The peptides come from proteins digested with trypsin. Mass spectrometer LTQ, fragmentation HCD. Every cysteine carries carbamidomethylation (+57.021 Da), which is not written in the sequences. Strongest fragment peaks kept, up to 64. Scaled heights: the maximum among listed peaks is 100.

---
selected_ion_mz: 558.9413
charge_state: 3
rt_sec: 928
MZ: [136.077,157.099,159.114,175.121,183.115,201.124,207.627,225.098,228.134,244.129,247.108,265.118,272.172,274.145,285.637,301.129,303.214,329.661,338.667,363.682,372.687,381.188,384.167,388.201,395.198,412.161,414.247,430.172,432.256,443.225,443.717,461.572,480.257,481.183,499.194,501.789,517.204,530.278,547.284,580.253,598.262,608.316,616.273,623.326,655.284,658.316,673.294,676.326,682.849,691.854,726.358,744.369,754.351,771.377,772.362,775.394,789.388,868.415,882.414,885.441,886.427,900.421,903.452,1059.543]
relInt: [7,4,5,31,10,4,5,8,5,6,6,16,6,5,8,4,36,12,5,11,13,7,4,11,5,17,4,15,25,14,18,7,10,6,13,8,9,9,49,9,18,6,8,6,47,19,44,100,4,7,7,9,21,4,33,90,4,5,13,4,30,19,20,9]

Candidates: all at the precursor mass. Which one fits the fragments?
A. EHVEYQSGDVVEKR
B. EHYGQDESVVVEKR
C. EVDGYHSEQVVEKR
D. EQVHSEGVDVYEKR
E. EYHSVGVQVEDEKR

Choice E, EYHSVGVQVEDEKR. Ion matches (b and y): 3 for A, 5 for B, 3 for C, 4 for D and 20 for E.

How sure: very high
Fragment ions:
136.08  Y immonium
157.10  internal-VG
175.12  y(1)
207.63  y(3)-H2O²⁺
225.10  internal-HS
228.13  internal-VQ
244.13  internal-SVG
265.12  a(2)
274.15  y(4)²⁺
301.13  internal-YH
303.21  y(2)
329.66  y(5)-H2O²⁺
338.67  y(5)²⁺
381.19  internal-HSVG
388.20  y(6)²⁺
412.16  b(3)-H2O
414.25  y(3)-H2O
430.17  b(3)
432.26  y(3)
443.23  y(7)-H2O²⁺
443.72  y(7)-NH3²⁺
461.57  y(12)³⁺
499.19  b(4)-H2O
517.20  b(4)
530.28  y(9)²⁺
547.28  y(4)
598.26  b(5)-H2O
616.27  b(5)
623.33  y(11)²⁺
655.28  b(6)-H2O
658.32  y(5)-H2O
673.29  b(6)
676.33  y(5)
682.85  y(12)-H2O²⁺
691.85  y(12)²⁺
744.37  a(7)
754.35  b(7)-H2O
772.36  b(7)
775.39  y(6)
882.41  b(8)-H2O
885.44  y(7)-H2O
886.43  y(7)-NH3
900.42  b(8)
903.45  y(7)
1059.54  y(9)